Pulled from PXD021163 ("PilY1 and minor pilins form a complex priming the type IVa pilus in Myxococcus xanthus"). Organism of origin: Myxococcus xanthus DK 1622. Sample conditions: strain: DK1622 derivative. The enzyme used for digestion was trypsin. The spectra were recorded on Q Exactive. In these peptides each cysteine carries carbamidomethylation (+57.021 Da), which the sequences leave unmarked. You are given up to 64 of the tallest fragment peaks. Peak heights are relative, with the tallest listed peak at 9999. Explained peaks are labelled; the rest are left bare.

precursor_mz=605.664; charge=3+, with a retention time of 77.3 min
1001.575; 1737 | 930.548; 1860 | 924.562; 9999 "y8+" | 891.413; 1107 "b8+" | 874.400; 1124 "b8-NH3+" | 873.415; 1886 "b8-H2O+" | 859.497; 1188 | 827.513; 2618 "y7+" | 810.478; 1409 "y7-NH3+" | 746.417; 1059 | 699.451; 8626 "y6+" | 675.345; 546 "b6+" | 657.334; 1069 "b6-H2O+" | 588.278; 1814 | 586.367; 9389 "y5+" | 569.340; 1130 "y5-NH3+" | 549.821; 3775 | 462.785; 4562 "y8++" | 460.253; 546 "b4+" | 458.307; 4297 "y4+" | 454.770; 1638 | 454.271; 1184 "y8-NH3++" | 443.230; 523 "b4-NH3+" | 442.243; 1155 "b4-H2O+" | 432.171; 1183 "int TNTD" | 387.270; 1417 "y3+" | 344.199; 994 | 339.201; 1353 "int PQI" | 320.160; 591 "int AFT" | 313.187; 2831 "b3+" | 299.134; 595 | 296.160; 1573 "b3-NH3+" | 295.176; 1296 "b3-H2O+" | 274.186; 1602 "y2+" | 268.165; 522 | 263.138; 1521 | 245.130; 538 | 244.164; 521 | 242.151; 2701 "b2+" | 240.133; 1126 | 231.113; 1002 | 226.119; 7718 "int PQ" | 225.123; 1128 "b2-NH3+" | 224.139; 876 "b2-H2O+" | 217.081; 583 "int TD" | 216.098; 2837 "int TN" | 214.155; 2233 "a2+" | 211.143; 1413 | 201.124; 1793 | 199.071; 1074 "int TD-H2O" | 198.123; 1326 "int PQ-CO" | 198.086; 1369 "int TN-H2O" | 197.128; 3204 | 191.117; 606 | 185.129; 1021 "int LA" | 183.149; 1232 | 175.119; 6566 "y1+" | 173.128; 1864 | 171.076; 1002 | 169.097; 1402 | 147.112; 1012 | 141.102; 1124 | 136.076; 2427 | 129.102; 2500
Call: QLAFTNTDPQIQALVR
Certainty: high
Not ruled out: none found
Molecular formula: C80H131N23O25
Monoisotopic mass: 1813.9686 Da
Protein's organism: Myxococcus xanthus
Measured neutral mass: 1813.970 Da
Order not shown by the fragments: Q1-L2, T5-N6, T7-D8